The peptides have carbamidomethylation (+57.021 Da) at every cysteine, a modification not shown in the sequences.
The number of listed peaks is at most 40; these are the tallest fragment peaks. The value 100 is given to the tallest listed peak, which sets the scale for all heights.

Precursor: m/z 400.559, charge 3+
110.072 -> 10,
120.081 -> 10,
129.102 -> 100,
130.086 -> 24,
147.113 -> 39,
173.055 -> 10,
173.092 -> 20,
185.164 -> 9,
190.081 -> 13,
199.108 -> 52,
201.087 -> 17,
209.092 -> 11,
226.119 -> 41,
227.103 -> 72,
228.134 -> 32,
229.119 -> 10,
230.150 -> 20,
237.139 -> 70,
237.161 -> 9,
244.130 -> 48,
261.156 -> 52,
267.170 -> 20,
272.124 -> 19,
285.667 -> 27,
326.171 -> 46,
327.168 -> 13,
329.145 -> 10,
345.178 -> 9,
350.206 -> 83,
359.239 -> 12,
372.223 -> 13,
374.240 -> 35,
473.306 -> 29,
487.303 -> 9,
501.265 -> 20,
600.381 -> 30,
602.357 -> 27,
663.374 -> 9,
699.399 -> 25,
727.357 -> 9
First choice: TKDGVPEVLNK (confidence 99%)
Modified residues: none
Formula: C52H90N14O18
Monoisotopic mass: 1198.6558 Da
Share of listed intensity explained: 73%
Bonds covered: 8 of 10
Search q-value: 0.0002
Source protein: Lipocalin (LIPO, B5XCL8)
Location: 129-139
Taxon: Salmo salar
Residues whose order the peaks leave open: T1-K2, G4-V5
Interpreted peaks:
110.072 -> 10 <unknown>,
120.081 -> 10 <unknown>,
129.102 -> 100 <y1-H2O>,
130.086 -> 24 <y1-NH3>,
147.113 -> 39 <y1>,
173.055 -> 10 <DG internal>,
173.092 -> 20 <b3++>,
185.164 -> 9 <unknown>,
190.081 -> 13 <unknown>,
199.108 -> 52 <PE-CO internal>,
201.087 -> 17 <unknown>,
209.092 -> 11 <PE-H2O internal>,
226.119 -> 41 <unknown>,
227.103 -> 72 <PE internal>,
228.134 -> 32 <LN internal>,
229.119 -> 10 <EV internal>,
230.150 -> 20 <b2>,
237.139 -> 70 <unknown>,
237.161 -> 9 <y4++>,
244.130 -> 48 <y2-NH3>,
261.156 -> 52 <y2>,
267.170 -> 20 <unknown>,
272.124 -> 19 <DGV internal>,
285.667 -> 27 <unknown>,
326.171 -> 46 <VPE internal>,
327.168 -> 13 <b3-H2O>,
329.145 -> 10 <unknown>,
345.178 -> 9 <b3>,
350.206 -> 83 <y6++>,
359.239 -> 12 <unknown>,
372.223 -> 13 <unknown>,
374.240 -> 35 <y3>,
473.306 -> 29 <y4>,
487.303 -> 9 <unknown>,
501.265 -> 20 <b5>,
600.381 -> 30 <unknown>,
602.357 -> 27 <y5>,
663.374 -> 9 <unknown>,
699.399 -> 25 <y6>,
727.357 -> 9 <b7>

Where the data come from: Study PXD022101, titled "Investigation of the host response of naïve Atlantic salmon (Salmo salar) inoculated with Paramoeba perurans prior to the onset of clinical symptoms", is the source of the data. This sample is of Salmo salar origin. The sample: material: blood serum. Proteolysis was carried out with trypsin. These are HCD spectra acquired on Q Exactive.